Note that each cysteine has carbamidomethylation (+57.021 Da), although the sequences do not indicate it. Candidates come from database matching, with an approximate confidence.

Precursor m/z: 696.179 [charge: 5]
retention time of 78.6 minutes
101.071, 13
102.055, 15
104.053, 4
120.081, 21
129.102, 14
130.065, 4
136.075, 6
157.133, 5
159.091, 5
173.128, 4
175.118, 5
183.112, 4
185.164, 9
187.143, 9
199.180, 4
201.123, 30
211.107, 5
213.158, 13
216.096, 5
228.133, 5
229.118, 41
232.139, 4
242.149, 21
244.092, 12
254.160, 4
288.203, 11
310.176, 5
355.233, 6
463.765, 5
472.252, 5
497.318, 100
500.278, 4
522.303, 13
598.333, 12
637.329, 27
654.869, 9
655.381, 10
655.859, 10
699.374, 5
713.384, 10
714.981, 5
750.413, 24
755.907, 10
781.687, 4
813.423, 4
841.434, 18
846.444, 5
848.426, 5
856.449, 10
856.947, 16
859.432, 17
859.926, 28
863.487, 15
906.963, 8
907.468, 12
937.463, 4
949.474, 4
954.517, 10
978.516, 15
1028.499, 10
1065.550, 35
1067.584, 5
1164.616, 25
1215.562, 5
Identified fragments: 497.318 = y4, 655.859 = y11++, 755.907 = y13++, 856.449 = y15++, 906.963 = y16++, 1028.499 = y18++, 242.149 = b2, 713.384 = b6, 841.434 = b7, 954.517 = b8, 1067.584 = b9, 598.333 = b10++, 654.869 = b11++, 129.102 = y1-H2O, 355.233 = int. QIL, 101.071 = imm. Q, 102.055 = imm. E, 856.947 = y15++ isotope, 907.468 = y16++ isotope
Best candidate: LQKLDDQILQLLNETSNSIDNVLEKDPRPK (probable, 90%)
Modifications: none; Elemental formula: C150H254N42O52; Share of listed intensity explained: 39%; Cleavages seen: 13 of 29; From protein: Leucine-rich repeat and coiled-coil domain-containing protein 1 (LRRCC1, Q9C099); Species: Homo sapiens; Precursor neutral mass: 3475.859 Da

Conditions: Organism: Homo sapiens. Proteolysis: trypsin. Dissociation method: HCD.